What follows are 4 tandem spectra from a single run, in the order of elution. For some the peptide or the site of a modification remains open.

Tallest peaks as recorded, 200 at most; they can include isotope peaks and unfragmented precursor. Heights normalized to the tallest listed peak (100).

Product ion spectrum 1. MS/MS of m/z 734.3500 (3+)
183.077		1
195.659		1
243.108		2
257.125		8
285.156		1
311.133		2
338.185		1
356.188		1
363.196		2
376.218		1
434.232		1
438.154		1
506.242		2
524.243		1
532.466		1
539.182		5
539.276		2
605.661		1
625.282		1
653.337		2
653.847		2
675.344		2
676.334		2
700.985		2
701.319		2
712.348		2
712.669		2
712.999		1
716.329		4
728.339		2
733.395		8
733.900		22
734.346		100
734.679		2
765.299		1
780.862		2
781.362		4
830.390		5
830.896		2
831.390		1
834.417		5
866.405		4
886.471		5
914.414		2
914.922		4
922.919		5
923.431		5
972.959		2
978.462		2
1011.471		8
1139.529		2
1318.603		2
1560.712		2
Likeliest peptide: GAQVN[Deamidated]AVNQNGC[Carbamidomethyl]TPLHYAASK
Conf.: possible, 55%
Also possible: GAQVNAVNQNGC[Carbamidomethyl]TPLHYAASK selected as M+1, unlikely, 25%; GAQVNAVN[Deamidated]QNGC[Carbamidomethyl]TPLHYAASK, unlikely, 5%
Fragment ions, assuming the first:
mz,ion
243.11,int(NQ)
257.13,b3
285.16,int(AVN)
338.19,b4-H2O
356.19,b4
376.22,y4
524.24,b6-H2O
539.28,y5
653.34,int(PLHYAA)
676.33,y6
728.34,prec-H2O+++
734.35,prec+++
734.68,prec+++ isotope
780.86,y14++
781.36,y14++ isotope
830.39,y15++
830.90,y15++ isotope
831.39,y15++ 2nd isotope
866.41,b9-NH3
886.47,y8
914.41,y17-H2O++
914.92,y17-NH3++
972.96,y18++
1318.60,y12
1560.71,y14

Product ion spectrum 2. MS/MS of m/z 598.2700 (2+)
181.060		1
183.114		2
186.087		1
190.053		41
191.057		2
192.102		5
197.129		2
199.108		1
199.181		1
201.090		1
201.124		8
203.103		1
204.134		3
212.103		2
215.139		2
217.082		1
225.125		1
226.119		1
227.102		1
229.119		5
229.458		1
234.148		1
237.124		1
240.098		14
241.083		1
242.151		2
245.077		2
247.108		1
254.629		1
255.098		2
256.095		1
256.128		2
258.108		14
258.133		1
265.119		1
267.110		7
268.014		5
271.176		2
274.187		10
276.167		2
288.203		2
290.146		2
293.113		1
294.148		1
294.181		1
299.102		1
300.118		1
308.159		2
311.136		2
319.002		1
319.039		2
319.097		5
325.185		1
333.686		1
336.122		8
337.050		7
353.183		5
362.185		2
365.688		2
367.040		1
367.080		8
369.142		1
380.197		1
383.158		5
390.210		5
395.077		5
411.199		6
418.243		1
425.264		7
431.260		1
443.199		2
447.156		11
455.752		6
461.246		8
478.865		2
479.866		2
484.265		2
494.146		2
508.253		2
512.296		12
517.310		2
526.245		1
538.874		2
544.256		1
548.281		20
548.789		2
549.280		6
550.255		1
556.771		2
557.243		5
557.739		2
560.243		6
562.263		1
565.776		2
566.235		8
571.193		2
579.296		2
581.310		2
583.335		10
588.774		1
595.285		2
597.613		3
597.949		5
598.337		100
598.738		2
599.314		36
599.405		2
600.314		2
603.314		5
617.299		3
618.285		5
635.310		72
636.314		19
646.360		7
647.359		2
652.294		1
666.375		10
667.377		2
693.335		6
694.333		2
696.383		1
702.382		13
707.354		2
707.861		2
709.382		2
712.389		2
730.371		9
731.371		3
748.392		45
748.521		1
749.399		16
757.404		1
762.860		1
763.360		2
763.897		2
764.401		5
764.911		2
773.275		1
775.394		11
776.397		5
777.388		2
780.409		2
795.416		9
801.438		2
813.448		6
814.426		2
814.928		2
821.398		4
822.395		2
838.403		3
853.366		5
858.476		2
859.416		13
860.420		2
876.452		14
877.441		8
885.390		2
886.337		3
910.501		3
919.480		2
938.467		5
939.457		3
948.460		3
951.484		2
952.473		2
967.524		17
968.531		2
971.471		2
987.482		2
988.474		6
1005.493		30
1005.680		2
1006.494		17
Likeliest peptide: [Carbamyl]-M[Oxidation]EQLSSANTR
Conf.: confident, 99%
PTMs: carbamylation on the N-terminus and oxidation on M1; Formula: C45H78N16O20S; Monoisotopic mass: 1194.5299 Da; Protein: Leukocyte elastase inhibitor (SERPINB1, P30740); Order not fixed by the main ion series: T9-R10
Fragment ions:
mz,ion
256.10,b2-CH4SO
276.17,y2
390.21,y3
461.25,y4
548.28,y5
549.28,y5 isotope
617.30,y6-H2O
618.29,y6-NH3
635.31,y6
636.31,y6 isotope
748.39,y7
749.40,y7 isotope
876.45,y8
987.48,y9-H2O
988.47,y9-NH3
1005.49,y9
1006.49,y9 isotope

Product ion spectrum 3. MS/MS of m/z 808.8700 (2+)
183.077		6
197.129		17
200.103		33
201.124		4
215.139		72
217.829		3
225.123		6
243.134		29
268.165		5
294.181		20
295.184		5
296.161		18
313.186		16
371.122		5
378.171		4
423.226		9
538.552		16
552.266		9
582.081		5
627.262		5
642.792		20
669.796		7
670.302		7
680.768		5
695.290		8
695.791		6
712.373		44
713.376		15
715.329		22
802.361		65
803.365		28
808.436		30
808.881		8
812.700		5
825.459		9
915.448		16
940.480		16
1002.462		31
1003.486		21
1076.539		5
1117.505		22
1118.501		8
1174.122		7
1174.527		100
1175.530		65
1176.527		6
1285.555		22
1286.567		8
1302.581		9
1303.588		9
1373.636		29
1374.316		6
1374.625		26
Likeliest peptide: EIAQGDSISYEEFK selected as M+1
Conf.: probable, 90%
PTMs: none; Formula: C71H106N16O27; Monoisotopic mass: 1614.7413 Da; Protein: Lysophosphatidylcholine acyltransferase 2 (LPCAT2, Q7L5N7); Order not fixed by the main ion series: E1-I2, D6-S7, F13-K14
Fragment ions:
mz,ion
200.10,int(AQ)
201.12,int(SI)
215.14,a2
225.12,b2-H2O
243.13,b2
294.18,y2
295.18,y2 isotope
296.16,b3-H2O
313.19,int(IAQ)
423.23,y3
552.27,y4
642.79,y11-H2O++
715.33,y5
802.36,y6
803.37,y6 isotope
915.45,y7
1117.51,y9
1118.50,y9 isotope
1174.53,y10
1175.53,y10 isotope
1176.53,y10 2nd isotope
1285.56,y11-NH3
1286.57,y11-NH3 isotope
1302.58,y11
1303.59,y11 isotope

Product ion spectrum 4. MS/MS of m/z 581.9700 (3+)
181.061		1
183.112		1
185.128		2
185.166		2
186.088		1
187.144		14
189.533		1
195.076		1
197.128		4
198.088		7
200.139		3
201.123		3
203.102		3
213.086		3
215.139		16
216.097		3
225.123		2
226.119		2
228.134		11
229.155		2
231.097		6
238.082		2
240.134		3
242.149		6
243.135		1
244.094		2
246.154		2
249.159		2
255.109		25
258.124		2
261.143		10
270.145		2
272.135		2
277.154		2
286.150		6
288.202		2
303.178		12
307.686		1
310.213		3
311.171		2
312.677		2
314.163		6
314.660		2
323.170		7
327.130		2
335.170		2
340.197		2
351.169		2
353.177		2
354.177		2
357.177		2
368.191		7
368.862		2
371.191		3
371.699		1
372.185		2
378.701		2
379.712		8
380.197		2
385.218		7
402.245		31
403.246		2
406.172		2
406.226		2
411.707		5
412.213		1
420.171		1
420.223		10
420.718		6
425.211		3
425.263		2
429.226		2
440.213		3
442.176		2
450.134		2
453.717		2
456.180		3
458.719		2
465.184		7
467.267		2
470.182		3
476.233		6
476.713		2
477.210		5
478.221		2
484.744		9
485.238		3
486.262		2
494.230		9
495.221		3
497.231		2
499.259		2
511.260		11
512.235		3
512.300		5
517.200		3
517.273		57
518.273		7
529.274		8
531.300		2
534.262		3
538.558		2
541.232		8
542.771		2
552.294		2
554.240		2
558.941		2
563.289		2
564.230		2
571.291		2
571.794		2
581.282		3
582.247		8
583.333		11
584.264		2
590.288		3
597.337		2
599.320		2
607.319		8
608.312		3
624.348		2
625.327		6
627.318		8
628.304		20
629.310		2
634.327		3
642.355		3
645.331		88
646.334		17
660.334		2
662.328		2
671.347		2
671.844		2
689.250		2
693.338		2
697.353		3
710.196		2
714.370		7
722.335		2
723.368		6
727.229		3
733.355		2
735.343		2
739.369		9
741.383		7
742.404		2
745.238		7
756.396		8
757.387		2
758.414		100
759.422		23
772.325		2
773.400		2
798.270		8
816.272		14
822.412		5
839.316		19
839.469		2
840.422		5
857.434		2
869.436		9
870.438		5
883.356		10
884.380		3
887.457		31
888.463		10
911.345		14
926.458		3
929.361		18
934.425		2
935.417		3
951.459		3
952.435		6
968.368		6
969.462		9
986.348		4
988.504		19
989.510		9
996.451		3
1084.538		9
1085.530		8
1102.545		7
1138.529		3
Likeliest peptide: RN[Deamidated]LGSINTELQDVQR
Conf.: likely, 75%
Also possible: R[Deamidated]NLGSINTELQDVQR, unlikely, 20%
These differ only in where the modification sits.
Protein: Vesicle-trafficking protein SEC22b (SEC22B, O75396)
Fragment ions, assuming the first:
mz,ion
183.11,int(SI-H2O)
198.09,int(NT-H2O)
200.14,int(IN-CO)
201.12,int(SI)
203.10,int(TE-CO)
213.09,int(TE-H2O)
215.14,int(EL-CO)
216.10,int(NT)
225.12,int(EL-H2O)
228.13,int(IN)
231.10,int(TE)
242.15,int(LQ)
243.14,int(EL)
244.09,int(QD)
255.11,b2-NH3
272.14,b2
286.15,y2-NH3
303.18,y2
312.68,b6-H2O++
314.16,y5-H2O++
314.66,y5-NH3++
323.17,y5++
357.18,int(LQD)
368.19,b3-NH3
371.19,int(ELQ)
372.19,int(GSIN)
378.70,b7++
379.71,y6++
385.22,b3
402.25,y3
403.25,y3 isotope
420.22,b8-H2O++
420.72,b8-NH3++
425.21,b4-NH3
429.23,b8++
484.74,b9-H2O++
485.24,b9-NH3++
499.26,y4-H2O
511.26,b5-H2O
517.27,y4
518.27,y4 isotope
529.27,b5
542.77,y9-H2O++
599.32,y10-H2O++
624.35,b6-H2O
625.33,b6-NH3
627.32,y5-H2O
628.30,y5-NH3
629.31,y5-NH3 isotope
642.36,b6
645.33,y5
646.33,y5 isotope
671.35,y12-H2O++
671.84,y12-H2O++ isotope
739.37,b7-NH3
741.38,y6-NH3
756.40,b7
758.41,y6
759.42,y6 isotope
840.42,b8-NH3
887.46,y7
888.46,y7 isotope
969.46,b9-NH3
988.50,y8
989.51,y8 isotope
1084.54,y9-H2O
1102.55,y9

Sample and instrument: Taxonomy: Homo sapiens. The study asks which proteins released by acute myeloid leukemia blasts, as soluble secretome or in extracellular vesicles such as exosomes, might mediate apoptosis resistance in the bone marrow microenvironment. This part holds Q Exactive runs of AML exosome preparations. Conditions of this sample: material: exosomes (extracellular vesicles) from AML blasts; clinical group: acute myeloid leukemia; method: LC-MS/MS, Q Exactive. Digested with trypsin. Fragmentation: HCD.